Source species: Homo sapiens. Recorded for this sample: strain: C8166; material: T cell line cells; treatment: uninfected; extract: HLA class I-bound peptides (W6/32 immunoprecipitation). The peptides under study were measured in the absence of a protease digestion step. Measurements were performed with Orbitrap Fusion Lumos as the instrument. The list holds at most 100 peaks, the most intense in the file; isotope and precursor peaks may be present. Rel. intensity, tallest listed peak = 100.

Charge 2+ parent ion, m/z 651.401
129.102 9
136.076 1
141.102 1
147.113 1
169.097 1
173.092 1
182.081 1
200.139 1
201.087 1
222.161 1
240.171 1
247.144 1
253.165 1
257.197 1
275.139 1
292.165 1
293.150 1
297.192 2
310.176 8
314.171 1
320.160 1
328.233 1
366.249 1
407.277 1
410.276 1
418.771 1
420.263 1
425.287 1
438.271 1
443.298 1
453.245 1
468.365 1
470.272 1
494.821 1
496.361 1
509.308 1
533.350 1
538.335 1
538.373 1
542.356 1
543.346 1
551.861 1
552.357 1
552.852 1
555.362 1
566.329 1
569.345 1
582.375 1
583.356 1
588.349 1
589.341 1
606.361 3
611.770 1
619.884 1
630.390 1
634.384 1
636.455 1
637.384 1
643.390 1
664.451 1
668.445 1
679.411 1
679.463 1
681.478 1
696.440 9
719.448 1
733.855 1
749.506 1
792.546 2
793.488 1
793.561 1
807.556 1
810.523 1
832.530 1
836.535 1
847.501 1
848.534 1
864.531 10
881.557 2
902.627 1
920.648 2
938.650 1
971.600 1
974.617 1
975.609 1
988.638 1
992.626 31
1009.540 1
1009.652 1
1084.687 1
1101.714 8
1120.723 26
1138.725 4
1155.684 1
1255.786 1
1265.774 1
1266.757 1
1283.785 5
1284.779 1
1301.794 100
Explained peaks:
m/z 182.081: y1
m/z 310.176: y2
m/z 438.271: y3
m/z 509.308: y4
m/z 606.361: y5
m/z 719.448: y6
m/z 832.530: y7
m/z 988.638: y8
m/z 494.821: y8^2
m/z 1101.714: y9
m/z 201.087: b2
m/z 314.171: b3
m/z 470.272: b4
m/z 583.356: b5
m/z 696.440: b6
m/z 793.488: b7
m/z 864.531: b8
m/z 992.626: b9
m/z 1120.723: b10
m/z 292.165: y2-H2O
m/z 293.150: y2-NH3
m/z 420.263: y3-H2O
m/z 589.341: y5-NH3
m/z 971.600: y8-NH3
m/z 1084.687: y9-NH3
m/z 453.245: b4-NH3
m/z 566.329: b5-NH3
m/z 679.411: b6-NH3
m/z 847.501: b8-NH3
m/z 974.617: b9-H2O
m/z 551.861: b10-H2O^2
m/z 173.092: a2
m/z 555.362: a5
m/z 668.445: a6
m/z 836.535: a8
m/z 1301.794: p
m/z 141.102: int(PA-CO)
m/z 169.097: int(PA)
m/z 200.139: int(AK)
m/z 257.197: int(KK)
m/z 297.192: int(PAK)
m/z 328.233: int(AKK)
m/z 410.276: int(IPAK)
m/z 425.287: int(PAKK)
m/z 496.361: int(IRII)
m/z 136.076: imm(Y)
Proposed sequence: AEIRIIPAKKY
Probability correct: 99%
Formula: C61H104N16O15 | Calculated monoisotopic mass: 1300.7867 Da | Bonds covered: 9 of 10 | Protein match: Delta(24)-sterol reductase (DHCR24, Q15392) | Residues: 227-237 | Order not shown by the fragments: A1-E2